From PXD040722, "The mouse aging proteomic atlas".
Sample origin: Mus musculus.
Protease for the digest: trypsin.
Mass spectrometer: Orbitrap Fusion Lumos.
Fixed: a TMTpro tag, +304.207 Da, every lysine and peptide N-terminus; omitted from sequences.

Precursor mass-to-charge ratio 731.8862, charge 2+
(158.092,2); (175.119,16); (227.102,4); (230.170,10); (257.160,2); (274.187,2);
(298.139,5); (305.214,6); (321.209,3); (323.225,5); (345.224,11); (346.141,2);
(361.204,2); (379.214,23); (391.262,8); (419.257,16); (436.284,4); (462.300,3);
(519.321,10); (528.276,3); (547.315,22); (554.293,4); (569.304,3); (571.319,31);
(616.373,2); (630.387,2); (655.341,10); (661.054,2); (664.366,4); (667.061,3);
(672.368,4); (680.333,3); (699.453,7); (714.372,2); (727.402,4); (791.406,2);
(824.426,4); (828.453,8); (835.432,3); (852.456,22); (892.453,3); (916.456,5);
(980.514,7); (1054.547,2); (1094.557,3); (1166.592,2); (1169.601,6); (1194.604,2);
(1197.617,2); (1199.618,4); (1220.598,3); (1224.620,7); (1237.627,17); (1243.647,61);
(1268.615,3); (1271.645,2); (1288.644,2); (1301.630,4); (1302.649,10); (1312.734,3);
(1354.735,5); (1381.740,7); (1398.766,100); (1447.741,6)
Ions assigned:
mz,ion
175.119,y1
274.187,y2
345.224,y3
571.319,y5
672.368,y6
916.456,y8
419.257,b1
547.315,b2
791.406,b4
892.453,b5
1288.644,b9
158.092,y1-NH3
257.160,y2-NH3
554.293,y5-NH3
655.341,y6-NH3
852.456,y8-CH4SO
980.514,y9-CH4SO
727.402,b4-CH4SO
828.453,b5-CH4SO
1054.547,b7-CH4SO
391.262,a1
519.321,a2
616.373,a3
298.139,internal PEA
346.141,internal PM[Oxidation]T
305.214,cleaved tag
Best candidate: NQPM[Oxidation]TPEAVR (0.99)
Molecular formula: C55[13C]7H104N16[15N]2O20S
Bonds covered: 7 of 9
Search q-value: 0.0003
From protein: Peroxisomal multifunctional enzyme type 2 (Hsd17b4, P51660)
Position in protein: 261-270
Organism: Mus musculus
Precursor neutral mass: 1461.758 Da
Stretches of unproven order: P3-M4, P6-E7